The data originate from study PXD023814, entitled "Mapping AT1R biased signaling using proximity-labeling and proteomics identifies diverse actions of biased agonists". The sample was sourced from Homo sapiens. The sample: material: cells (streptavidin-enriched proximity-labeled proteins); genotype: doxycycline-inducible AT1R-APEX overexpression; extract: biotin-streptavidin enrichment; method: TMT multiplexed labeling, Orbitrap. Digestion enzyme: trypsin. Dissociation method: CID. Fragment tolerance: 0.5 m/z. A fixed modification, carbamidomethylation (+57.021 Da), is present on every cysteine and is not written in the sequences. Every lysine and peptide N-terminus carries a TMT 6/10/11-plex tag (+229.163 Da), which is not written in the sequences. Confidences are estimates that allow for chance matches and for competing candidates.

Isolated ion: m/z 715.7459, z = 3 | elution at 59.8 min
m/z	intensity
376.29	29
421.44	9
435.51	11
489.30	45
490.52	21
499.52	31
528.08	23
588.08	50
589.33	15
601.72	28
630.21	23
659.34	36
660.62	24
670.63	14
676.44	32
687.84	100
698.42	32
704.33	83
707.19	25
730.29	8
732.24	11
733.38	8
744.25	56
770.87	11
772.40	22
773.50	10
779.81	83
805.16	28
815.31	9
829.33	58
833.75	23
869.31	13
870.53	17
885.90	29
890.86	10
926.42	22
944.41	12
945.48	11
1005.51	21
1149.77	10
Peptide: QVQFHQGFGDLAVLK (prob. 0.99)
PTMs: only the fixed ones
Molecular formula: C94[13C]8H159N23[15N]2O25
Calculated mass: 2144.2148 Da
Error: +0.5 ppm
Bond coverage: 10 of 14
Organism: Homo sapiens
Neutral mass: 2144.216 Da
Fragment assignments:
376.29	29	y(1)
421.44	9	n/a
435.51	11	n/a
489.30	45	y(2)
490.52	21	n/a
499.52	31	b(6)^2
528.08	23	b(7)^2
588.08	50	n/a
589.33	15	n/a
601.72	28	b(8)^2
630.21	23	n/a
659.34	36	y(4)
660.62	24	n/a
670.63	14	n/a
676.44	32	n/a
687.84	100	b(10)^2
698.42	32	y(11)-H2O^2
704.33	83	a(4)
707.19	25	y(11)^2
730.29	8	n/a
732.24	11	b(4)
733.38	8	n/a
744.25	56	b(11)^2
770.87	11	n/a
772.40	22	y(5)
773.50	10	y(5)+i
779.81	83	b(12)^2
805.16	28	n/a
815.31	9	n/a
829.33	58	b(13)^2
833.75	23	n/a
869.31	13	b(5)
870.53	17	y(6)-NH3
885.90	29	n/a
890.86	10	n/a
926.42	22	n/a
944.41	12	y(7)
945.48	11	n/a
1005.51	21	n/a
1149.77	10	n/a